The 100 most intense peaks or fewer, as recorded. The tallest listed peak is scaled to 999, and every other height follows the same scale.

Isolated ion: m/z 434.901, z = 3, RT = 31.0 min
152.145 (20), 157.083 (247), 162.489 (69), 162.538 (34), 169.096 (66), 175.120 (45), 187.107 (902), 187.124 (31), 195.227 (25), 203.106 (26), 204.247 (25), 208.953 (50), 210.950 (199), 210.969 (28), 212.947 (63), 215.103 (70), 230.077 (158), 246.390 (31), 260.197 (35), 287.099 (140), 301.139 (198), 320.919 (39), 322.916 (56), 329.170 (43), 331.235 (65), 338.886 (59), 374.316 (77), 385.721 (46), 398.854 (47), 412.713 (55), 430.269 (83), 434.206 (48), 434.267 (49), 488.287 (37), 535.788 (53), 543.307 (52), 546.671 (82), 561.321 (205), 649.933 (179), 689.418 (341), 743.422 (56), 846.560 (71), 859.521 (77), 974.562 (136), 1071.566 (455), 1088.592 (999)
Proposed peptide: DVNDGIKTEALK
Confidence in the match: 0.99
Mods: none | Molecular formula: C55H95N15O21 | Calculated monoisotopic mass: 1301.6827 Da | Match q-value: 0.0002 | Source protein: Synaptotagmin (syt1a, A0A6P6K330) | Precursor neutral mass: 1301.681 Da | Residues whose order the peaks leave open: D1-V2, G5-I6, T8-E9, L11-K12
Matched peaks:
260.20 y2
331.24 y3
561.32 y5
689.42 y6
859.52 y8
430.27 y8^2
974.56 y9
1088.59 y10
215.10 b2
543.31 y5-18
1071.57 y10-17
535.79 y10-18^2
187.11 a2
230.08 int. ND
287.10 int. NDG

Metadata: Species sampled: Carassius carassius. Recorded for this sample: material: brain; extract: phosphopeptides (TiO2 enrichment). Digestion protease: trypsin. Mass spectrometer used: Q Exactive.